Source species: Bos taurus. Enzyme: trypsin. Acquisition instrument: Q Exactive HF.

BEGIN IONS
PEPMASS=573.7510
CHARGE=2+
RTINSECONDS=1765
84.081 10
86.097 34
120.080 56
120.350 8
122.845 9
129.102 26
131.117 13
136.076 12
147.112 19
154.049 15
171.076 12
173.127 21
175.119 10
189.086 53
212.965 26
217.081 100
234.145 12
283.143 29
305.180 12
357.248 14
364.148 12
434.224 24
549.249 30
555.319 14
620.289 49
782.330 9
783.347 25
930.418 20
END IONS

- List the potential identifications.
  SEFYAN(deam)EASK 99%

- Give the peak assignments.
  y1+ (147.112), y2+ (234.145), y3+ (305.180), y4+ (434.224), y5+ (549.249), y6+ (620.289), y7+ (783.347), y8+ (930.418), b2+ (217.081), b3+ (364.148), y1-H2O+ (129.102), a2+ (189.086), immonium K-NH3 (84.081), immonium F (120.080), immonium Y (136.076)

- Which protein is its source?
  ACOT2 protein (ACOT2, A6QQA9), residues 374 to 383.

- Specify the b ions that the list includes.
  b2 and b3.

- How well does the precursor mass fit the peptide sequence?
  Expected m/z 573.7511; deviation -0.2 ppm.

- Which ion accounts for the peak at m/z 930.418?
  The ion y8+ gives the peak at m/z 930.418; it corresponds to the last 8 residues (FYANEASK), charge 1+.